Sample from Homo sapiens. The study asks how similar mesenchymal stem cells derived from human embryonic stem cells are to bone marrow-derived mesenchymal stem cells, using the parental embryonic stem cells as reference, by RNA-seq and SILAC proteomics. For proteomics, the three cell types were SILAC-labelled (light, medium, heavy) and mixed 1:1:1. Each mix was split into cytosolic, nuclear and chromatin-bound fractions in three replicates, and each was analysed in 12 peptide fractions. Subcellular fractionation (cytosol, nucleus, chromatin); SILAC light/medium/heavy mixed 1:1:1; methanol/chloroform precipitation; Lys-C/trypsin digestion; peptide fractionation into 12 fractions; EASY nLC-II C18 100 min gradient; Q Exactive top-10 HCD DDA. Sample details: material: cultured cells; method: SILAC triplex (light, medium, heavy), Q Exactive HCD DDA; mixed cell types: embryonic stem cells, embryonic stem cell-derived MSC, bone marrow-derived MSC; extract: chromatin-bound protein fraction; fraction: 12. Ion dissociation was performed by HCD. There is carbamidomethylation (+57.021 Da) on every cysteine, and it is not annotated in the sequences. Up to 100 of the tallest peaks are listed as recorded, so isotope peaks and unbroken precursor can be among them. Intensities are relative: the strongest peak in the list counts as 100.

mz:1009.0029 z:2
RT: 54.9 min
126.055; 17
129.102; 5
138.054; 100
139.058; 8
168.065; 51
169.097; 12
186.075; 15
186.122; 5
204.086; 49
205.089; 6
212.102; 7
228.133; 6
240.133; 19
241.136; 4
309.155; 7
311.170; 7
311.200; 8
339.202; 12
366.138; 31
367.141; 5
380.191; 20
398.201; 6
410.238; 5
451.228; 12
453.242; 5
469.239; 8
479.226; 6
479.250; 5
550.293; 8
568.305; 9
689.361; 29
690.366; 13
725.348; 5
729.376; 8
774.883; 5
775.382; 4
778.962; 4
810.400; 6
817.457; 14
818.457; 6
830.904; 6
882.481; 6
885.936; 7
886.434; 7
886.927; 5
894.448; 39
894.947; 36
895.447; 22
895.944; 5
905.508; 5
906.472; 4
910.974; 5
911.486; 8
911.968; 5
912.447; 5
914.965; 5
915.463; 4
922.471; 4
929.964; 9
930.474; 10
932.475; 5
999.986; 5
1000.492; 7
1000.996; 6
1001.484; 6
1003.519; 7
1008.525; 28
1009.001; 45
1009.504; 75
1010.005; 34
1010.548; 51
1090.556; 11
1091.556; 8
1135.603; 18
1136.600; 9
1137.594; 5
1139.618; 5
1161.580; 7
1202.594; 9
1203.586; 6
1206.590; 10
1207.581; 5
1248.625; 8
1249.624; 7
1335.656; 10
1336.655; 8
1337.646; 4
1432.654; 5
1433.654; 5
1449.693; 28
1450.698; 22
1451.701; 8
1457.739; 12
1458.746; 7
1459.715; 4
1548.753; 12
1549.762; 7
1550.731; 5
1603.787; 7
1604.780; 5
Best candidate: ASAPAAVNSSASADKPLSNMK (99%)
Mods: none | Calculated monoisotopic mass: 2015.9946 Da | Precursor mass error: -1.7 ppm | Cleavages seen: 14 of 20 | Organism: Homo sapiens | Stretches of unproven order: A1-S2, P4-A5, P16-L17, S18-K21
Identified fragments: 129.102 y1-H2O | 212.102 b3-H2O | 240.133 APA internal | 241.136 APA internal 13C | 309.155 b4-H2O | 311.170 APAA internal | 339.202 PAAV internal | 380.191 b5-H2O | 398.201 b5 | 451.228 b6-H2O | 453.242 PAAVN internal | 469.239 b6 | 479.226 y4 | 550.293 b7-H2O | 568.305 b7 | 689.361 y6 | 690.366 y6 13C | 725.348 y14^2+ | 774.883 y15^2+ | 775.382 y15^2+ 13C | 810.400 y16^2+ | 817.457 y7 | 818.457 y7 13C | 885.936 y18-NH3^2+ | 886.434 y18-NH3^2+ 13C | 886.927 y18-NH3^2+ 13C2 | 894.448 y18^2+ | 894.947 y18^2+ 13C | 895.447 y18^2+ 13C2 | 895.944 y18^2+ 13C3 | 929.964 y19^2+ | 932.475 y8 | 999.986 prec-H2O^2+ | 1000.492 prec-H2O^2+ 13C | 1000.996 prec-H2O^2+ 13C2 | 1003.519 y9 | 1009.001 prec^2+ | 1009.504 prec^2+ 13C | 1010.005 prec^2+ 13C2 | 1090.556 y10 | 1091.556 y10 13C | 1161.580 y11 | 1248.625 y12 | 1249.624 y12 13C | 1335.656 y13 | 1336.655 y13 13C | 1432.654 y14-NH3 | 1433.654 y14-NH3 13C | 1449.693 y14 | 1450.698 y14 13C | 1451.701 y14 13C2 | 1548.753 y15 | 1549.762 y15 13C